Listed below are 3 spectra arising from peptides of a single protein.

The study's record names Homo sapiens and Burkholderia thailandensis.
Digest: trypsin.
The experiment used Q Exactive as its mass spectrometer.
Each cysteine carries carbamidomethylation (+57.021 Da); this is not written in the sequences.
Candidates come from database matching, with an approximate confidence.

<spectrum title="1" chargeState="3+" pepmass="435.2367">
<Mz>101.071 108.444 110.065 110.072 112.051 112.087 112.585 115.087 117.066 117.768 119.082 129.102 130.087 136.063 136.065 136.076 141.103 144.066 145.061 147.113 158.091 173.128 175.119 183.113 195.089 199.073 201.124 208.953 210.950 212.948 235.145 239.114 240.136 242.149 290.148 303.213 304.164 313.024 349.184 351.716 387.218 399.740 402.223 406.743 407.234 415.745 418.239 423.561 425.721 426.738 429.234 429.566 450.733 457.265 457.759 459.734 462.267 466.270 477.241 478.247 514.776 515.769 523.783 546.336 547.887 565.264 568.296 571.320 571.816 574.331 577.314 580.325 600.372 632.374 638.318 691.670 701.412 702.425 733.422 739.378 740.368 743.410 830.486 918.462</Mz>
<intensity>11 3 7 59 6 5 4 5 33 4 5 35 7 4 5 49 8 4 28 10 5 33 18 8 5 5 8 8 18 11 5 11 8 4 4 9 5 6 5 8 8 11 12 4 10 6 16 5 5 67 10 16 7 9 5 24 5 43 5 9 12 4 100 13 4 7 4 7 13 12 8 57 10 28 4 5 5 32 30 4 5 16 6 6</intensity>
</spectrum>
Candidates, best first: {"GSLDTQGVKDRK": 0.99}
Assignments: 523.783 = y9++ | 580.325 = y10++ | 466.270 = y8++ | 129.102 = y1-H2O | 173.128 = int SL-CO | 117.066 = a2 | 702.425 = y6 | 145.061 = b2 | 429.566 = p-NH3+++ | 418.239 = y3 | 546.336 = y4 | 571.816 = y10-NH3++ | 514.776 = y9-H2O++ | 101.071 = Imm-Q | 407.234 = y7-NH3++ | 429.234 = p-H2O+++ | 147.113 = y1 | 457.265 = y8-H2O++ | 303.213 = y2 | 201.124 = int SL | 387.218 = y10+++ | 240.136 = b3-H2O | 351.716 = y6++ | 183.113 = int SL-H2O | 571.320 = y10-H2O++ | 130.087 = y1-NH3 | 415.745 = y7++ | 830.486 = y7 | 112.087 = Imm-R-NH3 | 457.759 = y8-NH3++ | 406.743 = y7-H2O++

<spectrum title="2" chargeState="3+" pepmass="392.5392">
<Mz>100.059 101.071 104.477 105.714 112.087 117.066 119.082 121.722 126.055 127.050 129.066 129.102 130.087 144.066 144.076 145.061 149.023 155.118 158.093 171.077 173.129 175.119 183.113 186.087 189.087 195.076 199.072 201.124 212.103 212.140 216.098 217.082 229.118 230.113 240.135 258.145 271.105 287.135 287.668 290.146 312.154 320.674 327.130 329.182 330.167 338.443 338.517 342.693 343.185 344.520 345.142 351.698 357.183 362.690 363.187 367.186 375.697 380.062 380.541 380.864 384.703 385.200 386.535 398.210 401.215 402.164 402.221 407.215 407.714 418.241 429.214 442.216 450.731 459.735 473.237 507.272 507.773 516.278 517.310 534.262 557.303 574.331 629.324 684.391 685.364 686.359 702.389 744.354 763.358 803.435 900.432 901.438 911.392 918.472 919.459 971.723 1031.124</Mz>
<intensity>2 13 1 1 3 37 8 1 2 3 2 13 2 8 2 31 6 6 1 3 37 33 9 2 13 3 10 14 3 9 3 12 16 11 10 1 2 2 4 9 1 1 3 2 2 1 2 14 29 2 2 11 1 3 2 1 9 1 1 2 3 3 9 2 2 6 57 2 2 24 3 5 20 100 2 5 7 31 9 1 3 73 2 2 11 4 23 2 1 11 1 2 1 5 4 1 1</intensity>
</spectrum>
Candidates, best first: {"GSLDTQGVKDR": 0.99}
Assignments: 459.735 = y8++ | 574.331 = y5 | 402.221 = y7++ | 173.129 = int SL-CO | 117.066 = a2 | 175.119 = y1 | 145.061 = b2 | 516.278 = y9++ | 343.185 = y6-NH3++ | 418.241 = y3 | 702.389 = y6 | 450.731 = y8-H2O++ | 229.118 = int LD | 342.693 = y6-H2O++ | 201.124 = int SL | 189.087 = int DT-CO | 101.071 = Imm-Q | 217.082 = int DT | 685.364 = y6-NH3 | 803.435 = y7 | 230.113 = int TQ | 351.698 = y6++ | 240.135 = b3-H2O | 199.072 = int DT-H2O | 386.535 = p-H2O+++ | 517.310 = y4 | 290.146 = y2 | 183.113 = int SL-H2O | 402.164 = int DTQG | 918.472 = y8 | 507.272 = y9-H2O++ | 287.668 = y5++ | 327.130 = int DTQ-H2O | 112.087 = Imm-R-NH3 | 212.103 = int TQ-H2O | 127.050 = b2-H2O | 557.303 = y5-NH3 | 287.135 = int TQG | 901.438 = y8-NH3 | 401.215 = y3-NH3 | 186.087 = int QG | 344.520 = y9+++ | 345.142 = int DTQ | 330.167 = int LDT | 158.093 = y1-NH3 | 258.145 = b3 | 312.154 = int LDT-H2O

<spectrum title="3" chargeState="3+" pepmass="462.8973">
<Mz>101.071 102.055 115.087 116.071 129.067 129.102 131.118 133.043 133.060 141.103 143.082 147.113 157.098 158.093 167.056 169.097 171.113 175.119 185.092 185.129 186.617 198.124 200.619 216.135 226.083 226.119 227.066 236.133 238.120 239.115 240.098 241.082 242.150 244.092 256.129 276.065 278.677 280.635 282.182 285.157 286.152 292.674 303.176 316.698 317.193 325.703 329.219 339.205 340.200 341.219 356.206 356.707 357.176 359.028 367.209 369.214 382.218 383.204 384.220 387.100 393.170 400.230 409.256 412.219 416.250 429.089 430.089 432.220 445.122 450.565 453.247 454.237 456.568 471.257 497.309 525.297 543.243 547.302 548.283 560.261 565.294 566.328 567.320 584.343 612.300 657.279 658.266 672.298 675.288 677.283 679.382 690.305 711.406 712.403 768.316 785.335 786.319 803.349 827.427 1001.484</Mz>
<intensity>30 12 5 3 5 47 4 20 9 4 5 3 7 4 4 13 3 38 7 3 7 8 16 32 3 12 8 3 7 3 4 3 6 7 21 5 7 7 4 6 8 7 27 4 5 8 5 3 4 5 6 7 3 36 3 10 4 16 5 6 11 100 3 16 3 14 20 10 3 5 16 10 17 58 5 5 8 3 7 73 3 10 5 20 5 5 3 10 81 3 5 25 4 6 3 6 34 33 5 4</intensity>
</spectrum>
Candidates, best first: {"SKSPALQDCPQR": 0.95}
Assignments: 400.230 = y3 | 675.288 = y5 | 560.261 = y4 | 471.257 = b5 | 175.119 = y1 | 786.319 = y6-NH3 | 803.349 = y6 | 216.135 = b2 | 101.071 = Imm-Q | 303.176 = y2 | 256.129 = int SPA | 133.043 = Imm-C(cam) | 584.343 = b6 | 383.204 = y3-NH3 | 200.619 = y3++ | 453.247 = b5-H2O | 169.097 = int PA | 226.119 = int PQ | 393.170 = y6-H2O++ | 566.328 = b6-H2O | 369.214 = int SPAL | 286.152 = y2-NH3 | 198.124 = b2-H2O | 244.092 = int QD | 238.120 = int SPA-H2O | 185.092 = int SP | 280.635 = y4++ | 292.674 = b6++ | 157.098 = int SP-CO | 356.707 = b7++ | 712.403 = b7 | 285.157 = b3-H2O | 242.150 = int LQ | 785.335 = y6-H2O | 567.320 = b6-NH3 | 143.082 = b3-H2O++ | 276.065 = int DC | 657.279 = y5-H2O | 827.427 = b8 | 282.182 = int PAL | 158.093 = y1-NH3 | 382.218 = y3-H2O | 141.103 = int PA-CO | 236.133 = b5++ | 357.176 = int LQD | 658.266 = y5-NH3 | 185.129 = int AL

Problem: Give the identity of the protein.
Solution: Small ribosomal subunit protein uS12 (rpsL, Q2SU22, Burkholderia thailandensis).

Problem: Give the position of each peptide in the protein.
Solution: SKSPALQDCPQR (19-30), GSLDTQGVKDR (100-110), GSLDTQGVKDRK (100-111).

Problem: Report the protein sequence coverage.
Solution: A total of 24 of 126 residues (19%).